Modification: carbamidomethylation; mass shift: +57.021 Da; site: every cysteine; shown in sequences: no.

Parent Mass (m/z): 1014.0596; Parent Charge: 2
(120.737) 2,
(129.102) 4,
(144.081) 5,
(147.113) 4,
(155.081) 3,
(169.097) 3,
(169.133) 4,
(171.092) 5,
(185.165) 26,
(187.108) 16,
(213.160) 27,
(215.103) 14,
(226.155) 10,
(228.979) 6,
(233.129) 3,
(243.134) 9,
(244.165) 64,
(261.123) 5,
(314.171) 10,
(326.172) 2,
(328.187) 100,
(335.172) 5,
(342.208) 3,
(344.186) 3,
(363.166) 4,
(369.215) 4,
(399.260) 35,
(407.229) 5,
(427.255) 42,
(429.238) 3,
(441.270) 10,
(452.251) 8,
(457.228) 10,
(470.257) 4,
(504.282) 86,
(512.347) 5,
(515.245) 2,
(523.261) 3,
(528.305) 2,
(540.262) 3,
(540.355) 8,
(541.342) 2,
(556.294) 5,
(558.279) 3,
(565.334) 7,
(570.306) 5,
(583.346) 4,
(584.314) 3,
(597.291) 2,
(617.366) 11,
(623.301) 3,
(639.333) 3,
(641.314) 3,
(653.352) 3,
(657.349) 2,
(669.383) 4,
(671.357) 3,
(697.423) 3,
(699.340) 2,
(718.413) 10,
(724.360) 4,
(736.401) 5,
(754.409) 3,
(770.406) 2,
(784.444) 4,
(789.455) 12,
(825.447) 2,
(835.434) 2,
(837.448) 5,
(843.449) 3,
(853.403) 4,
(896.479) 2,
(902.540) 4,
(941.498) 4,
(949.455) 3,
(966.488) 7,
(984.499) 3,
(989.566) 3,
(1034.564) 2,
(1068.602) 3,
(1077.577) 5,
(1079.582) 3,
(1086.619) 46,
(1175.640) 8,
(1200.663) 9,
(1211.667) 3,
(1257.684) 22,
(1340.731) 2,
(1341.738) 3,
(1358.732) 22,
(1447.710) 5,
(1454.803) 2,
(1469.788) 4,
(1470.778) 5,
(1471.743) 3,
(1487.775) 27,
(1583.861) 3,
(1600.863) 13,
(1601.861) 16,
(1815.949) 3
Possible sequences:
  LVDVIETGNPSLATIPYPK | 99%
Formula: C93H151N21O29; Error: +3.0 ppm; Explained intensity: 75%; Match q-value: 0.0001
Matched peaks:
- 147.113: y1
- 244.165: y2
- 407.229: y3
- 504.282: y4
- 617.366: y5
- 718.413: y6
- 789.455: y7
- 902.540: y8
- 989.566: y9
- 1086.619: y10
- 1200.663: y11
- 1257.684: y12
- 1358.732: y13
- 1487.775: y14
- 1600.863: y15
- 213.160: b2
- 328.187: b3
- 427.255: b4
- 669.383: b6
- 941.498: b9
- 129.102: y1-H2O
- 226.155: y2-H2O
- 1068.602: y10-H2O
- 1340.731: y13-H2O
- 671.357: y13-NH3(2+)
- 185.165: a2
- 399.260: a4
- 187.108: VD-CO internal
- 215.103: VD internal
- 233.129: PY-CO internal
- 243.134: IE internal
- 261.123: PY internal
- 314.171: VDV internal
- 369.215: PSLA internal
- 457.228: DVIE internal
- 583.346: PSLATI internal
- 1341.738: y13-H2O+i
- 1601.861: y15+i

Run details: Recorded for this sample: organism: Metallosphaera javensis; material: whole cells; treatment: none (host monoculture). The protease here was trypsin. Measured on Orbitrap Exploris 480 (HCD).